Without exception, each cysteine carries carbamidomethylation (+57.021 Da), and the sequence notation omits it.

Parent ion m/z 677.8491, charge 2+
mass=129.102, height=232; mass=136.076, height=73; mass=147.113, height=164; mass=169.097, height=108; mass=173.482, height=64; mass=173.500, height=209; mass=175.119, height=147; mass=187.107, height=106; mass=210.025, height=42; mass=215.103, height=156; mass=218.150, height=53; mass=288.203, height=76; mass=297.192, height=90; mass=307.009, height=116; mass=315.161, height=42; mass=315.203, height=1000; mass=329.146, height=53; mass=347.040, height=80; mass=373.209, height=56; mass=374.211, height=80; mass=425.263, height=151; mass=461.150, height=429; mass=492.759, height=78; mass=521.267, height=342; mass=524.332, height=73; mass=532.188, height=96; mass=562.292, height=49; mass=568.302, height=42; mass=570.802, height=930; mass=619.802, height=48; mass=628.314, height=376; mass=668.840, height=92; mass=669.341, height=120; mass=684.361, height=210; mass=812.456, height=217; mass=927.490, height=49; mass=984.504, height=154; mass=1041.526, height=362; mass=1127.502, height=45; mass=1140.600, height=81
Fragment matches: {"y1 +R": 175.119, "y2 +L": 288.203, "y3 +H": 425.263, "y4 +V": 524.332, "y5 +C": 684.361, "y6 +K": 812.456, "y7 +D": 927.490, "y8 +G": 984.504, "y8^2": 492.759, "y9 +G": 1041.526, "y9^2": 521.267, "y10 +V": 1140.600, "y10^2": 570.802, "y11^2 +D": 628.314, "b2 +VD": 215.103, "y10-NH3^2": 562.292, "y11-NH3^2": 619.802, "a2": 187.107, "prec-H2O^2": 668.840, "prec-NH3^2": 669.341, "int. DVGG": 329.146}
Candidates:
1. VDVGGDKCVHLR (99%)
Mods: only the fixed ones
Calculated mass: 1353.6823 Da
Precursor error: +1.0 ppm
Matched intensity: 56%
Bonds covered: 11 of 11
From protein: Cystatin-B (Cstb, Q62426)
Residues: 57-68
Observed mass: 1353.684 Da
Order not shown by the fragments: none

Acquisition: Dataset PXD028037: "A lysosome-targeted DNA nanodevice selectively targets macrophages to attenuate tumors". The sample under study is from Mus musculus. The peptides come from proteins digested with trypsin. Acquisition details: instrument Orbitrap Fusion Lumos, fragmentation HCD.